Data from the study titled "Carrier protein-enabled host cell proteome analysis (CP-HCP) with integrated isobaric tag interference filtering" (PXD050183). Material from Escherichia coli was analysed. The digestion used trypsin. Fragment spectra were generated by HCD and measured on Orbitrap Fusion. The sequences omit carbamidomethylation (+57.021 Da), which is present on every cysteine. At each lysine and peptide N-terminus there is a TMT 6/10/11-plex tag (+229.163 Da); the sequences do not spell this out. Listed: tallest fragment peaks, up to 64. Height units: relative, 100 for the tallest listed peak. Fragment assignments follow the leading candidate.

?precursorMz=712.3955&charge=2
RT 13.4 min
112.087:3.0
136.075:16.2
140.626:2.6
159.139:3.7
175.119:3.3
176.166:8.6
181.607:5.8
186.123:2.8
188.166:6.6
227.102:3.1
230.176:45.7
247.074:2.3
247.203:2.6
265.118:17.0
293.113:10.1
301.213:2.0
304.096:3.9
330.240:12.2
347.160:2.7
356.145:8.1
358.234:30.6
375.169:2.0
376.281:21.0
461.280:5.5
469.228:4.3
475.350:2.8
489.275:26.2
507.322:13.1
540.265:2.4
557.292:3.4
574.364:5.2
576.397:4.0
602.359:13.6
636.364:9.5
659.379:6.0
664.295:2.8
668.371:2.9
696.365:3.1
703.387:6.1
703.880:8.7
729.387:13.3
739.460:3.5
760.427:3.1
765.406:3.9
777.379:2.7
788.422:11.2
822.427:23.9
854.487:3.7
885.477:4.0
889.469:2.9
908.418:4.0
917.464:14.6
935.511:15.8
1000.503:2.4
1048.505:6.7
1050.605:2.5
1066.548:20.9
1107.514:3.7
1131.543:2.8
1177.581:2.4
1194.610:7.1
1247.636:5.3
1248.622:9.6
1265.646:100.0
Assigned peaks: 358.234 [b1]; 489.275 [b2]; 822.427 [y5]; 376.281 [y1]; 1066.548 [y7]; 935.511 [y6]; 917.464 [b6]; 602.359 [b3]; 507.322 [y2]; 330.240 [a1]; 788.422 [b5]; 636.364 [y3]; 703.880 [precursor-NH3 2+]; 1048.505 [b7]; 703.387 [precursor-H2O 2+]; 659.379 [b4]; 461.280 [a2]; 574.364 [a3]; 765.406 [y4]; 760.427 [a5]; 889.469 [a6]
Proposed peptides:
1. QMLGEEMK [0.99]
Modified residues: only the fixed ones; Calculated monoisotopic mass: 1422.7617 Da; Matched intensity: 43%; Backbone bonds with an ion: 7 of 7; Protein match: Malate synthase A (aceB, P08997); Location: 481-488; Organism: Escherichia coli